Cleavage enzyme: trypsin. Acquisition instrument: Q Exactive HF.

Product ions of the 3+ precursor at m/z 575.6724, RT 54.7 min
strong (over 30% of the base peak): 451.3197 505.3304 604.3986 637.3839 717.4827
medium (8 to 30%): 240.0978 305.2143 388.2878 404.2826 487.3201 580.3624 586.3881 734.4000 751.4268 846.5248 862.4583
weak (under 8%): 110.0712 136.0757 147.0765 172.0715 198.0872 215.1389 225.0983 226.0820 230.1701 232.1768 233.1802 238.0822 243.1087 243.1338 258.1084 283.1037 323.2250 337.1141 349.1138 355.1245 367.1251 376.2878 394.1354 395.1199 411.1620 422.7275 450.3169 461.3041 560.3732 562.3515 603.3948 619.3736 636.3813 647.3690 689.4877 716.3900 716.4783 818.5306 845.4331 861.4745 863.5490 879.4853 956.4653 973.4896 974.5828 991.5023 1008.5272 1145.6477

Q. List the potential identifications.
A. [TMTpro]-VTVLEQNGEK[TMTpro] [0.99]

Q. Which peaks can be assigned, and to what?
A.
  604.40 b3
  717.48 b4
  451.32 y1
  505.33 b2
  637.38 y3
  846.52 b5
  586.39 b3-18
  404.28 b1
  751.43 y4
  580.36 y2
  487.32 b2-18
  734.40 y4-17
  305.21 whole tag
  240.10 internal-EQ-18
  862.46 y5-17
  243.13 internal-LE
  562.35 y2-18
  861.47 y5-18
  376.29 a1
  689.49 a4
  974.58 b6
  215.14 internal-LE-28
  818.53 a5
  619.37 y3-18
  258.11 internal-EQ
  879.49 y5
  243.11 internal-QN
  1145.65 b8
  172.07 internal-NG
  991.50 y6-17
  1008.53 y6

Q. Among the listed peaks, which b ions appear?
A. b1, b2, b3, b4, b5, b6 and b8.

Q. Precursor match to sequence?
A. m/z (calc) = 575.6728; error = -0.7 ppm.